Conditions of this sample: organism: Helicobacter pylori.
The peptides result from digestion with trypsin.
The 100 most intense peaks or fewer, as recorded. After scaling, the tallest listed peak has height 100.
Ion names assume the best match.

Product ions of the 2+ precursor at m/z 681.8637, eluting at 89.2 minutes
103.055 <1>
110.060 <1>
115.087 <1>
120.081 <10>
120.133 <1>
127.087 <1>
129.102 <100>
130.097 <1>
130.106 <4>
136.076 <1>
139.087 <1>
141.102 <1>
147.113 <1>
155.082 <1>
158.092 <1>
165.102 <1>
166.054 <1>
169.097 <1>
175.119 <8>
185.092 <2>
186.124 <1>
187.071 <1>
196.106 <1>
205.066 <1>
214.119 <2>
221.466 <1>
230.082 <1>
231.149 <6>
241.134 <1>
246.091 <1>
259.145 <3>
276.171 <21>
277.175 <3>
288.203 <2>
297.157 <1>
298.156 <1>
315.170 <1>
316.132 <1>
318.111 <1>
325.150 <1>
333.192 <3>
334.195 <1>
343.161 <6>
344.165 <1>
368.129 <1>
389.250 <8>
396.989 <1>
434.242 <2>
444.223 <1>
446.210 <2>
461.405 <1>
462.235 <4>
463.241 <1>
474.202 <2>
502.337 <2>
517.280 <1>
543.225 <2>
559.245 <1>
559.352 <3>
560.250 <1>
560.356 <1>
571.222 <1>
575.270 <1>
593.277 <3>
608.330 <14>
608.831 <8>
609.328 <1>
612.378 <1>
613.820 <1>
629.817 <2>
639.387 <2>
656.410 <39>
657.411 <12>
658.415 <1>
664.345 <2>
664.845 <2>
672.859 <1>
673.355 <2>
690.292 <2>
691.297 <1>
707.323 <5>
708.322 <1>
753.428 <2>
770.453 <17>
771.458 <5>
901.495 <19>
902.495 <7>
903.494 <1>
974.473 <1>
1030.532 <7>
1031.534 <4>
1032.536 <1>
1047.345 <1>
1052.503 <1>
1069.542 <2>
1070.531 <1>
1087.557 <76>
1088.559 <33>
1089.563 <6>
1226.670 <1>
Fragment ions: 175.119 = y1, 288.203 = y2, 389.250 = y3, 502.337 = y4, 559.352 = y5, 656.410 = y6, 770.453 = y7, 901.495 = y8, 1030.532 = y9, 1087.557 = y10, 608.330 = y11 2+, 276.171 = b2, 333.192 = b3, 462.235 = b4, 593.277 = b5, 707.323 = b6, 974.473 = b9, 158.092 = y1-NH3, 639.387 = y6-NH3, 753.428 = y7-NH3, 1069.542 = y10-H2O, 1070.531 = y10-NH3, 259.145 = b2-NH3, 444.223 = b4-H2O, 575.270 = b5-H2O, 690.292 = b6-NH3, 434.242 = a4, 672.859 = precursor-H2O 2+, 673.355 = precursor-NH3 2+, 127.087 = int(PG-CO), 155.082 = int(PG), 186.124 = int(KG), 187.071 = int(GE), 246.091 = int(MN), 318.111 = int(GEM), 446.210 = int(KGEM), 120.081 = imm(F), 277.175 = b2 M+1, 334.195 = b3 M+1, 463.241 = b4 M+1, 560.356 = y5 M+1, 608.831 = y11 2+ M+1, 609.328 = y11 2+ M+2, 657.411 = y6 M+1, 658.415 = y6 M+2, 691.297 = b6-NH3 M+1, 708.322 = b6 M+1, 771.458 = y7 M+1, 902.495 = y8 M+1, 903.494 = y8 M+2, 1031.534 = y9 M+1, 1032.536 = y9 M+2, 1088.559 = y10 M+1, 1089.563 = y10 M+2
Ranked matches:
* FKGEMNPGITLR [0.99]
Molecular formula: C60H99N17O17S
Monoisotopic mass: 1361.7126 Da
Matched intensity: 70%
Cleavages seen: 11 of 11
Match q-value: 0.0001
Protein match: Aconitate hydratase B (acnB, P56418)
Measured neutral mass: 1361.713 Da
Order taken from the database: none